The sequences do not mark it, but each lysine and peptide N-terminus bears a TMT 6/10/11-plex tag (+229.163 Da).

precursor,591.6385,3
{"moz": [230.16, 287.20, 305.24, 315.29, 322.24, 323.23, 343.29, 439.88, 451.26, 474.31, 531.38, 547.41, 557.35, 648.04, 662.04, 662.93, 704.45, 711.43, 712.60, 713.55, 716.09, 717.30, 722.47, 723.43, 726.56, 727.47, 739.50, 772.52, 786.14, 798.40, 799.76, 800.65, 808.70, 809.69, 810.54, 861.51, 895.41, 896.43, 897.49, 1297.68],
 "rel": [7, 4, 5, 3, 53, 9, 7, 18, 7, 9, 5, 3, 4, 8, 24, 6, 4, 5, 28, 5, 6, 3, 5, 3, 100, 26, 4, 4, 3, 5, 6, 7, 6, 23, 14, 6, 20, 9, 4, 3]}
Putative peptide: IMTFRPSMEEFR - confident
Formula: C76[13C]4H126N19[15N]O21S2
Matched intensity: 62%
Bonds covered: 8 of 11
Protein: Lysine-specific demethylase 4C (KDM4C, Q9H3R0)
Protein's organism: Homo sapiens
Assignments:
- y2, 322.24
- y3, 451.26
- y5, 711.43
- y6, 798.40
- y7, 895.41
- y11 2+, 716.09
- b1, 343.29
- b2, 474.31
- b4, 722.47
- b9 2+, 662.04
- b10 2+, 726.56
- y2-NH3, 305.24
- b3-H2O, 557.35
- b4-H2O, 704.45
- b5-NH3, 861.51
- a1, 315.29
- a3, 547.41
- b5 2+ or y7-NH3 2+, 439.88
- y7 13C, 896.43

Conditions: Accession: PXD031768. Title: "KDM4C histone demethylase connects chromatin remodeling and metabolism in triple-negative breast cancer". This sample is of Homo sapiens origin. Sample conditions: extract: KDM4C chromatin immunoprecipitation (RIME). The sample was digested using trypsin. MS/MS on LTQ Orbitrap Velos, fragmentation by CID. The fragment scans are low resolution (about ±0.5 m/z).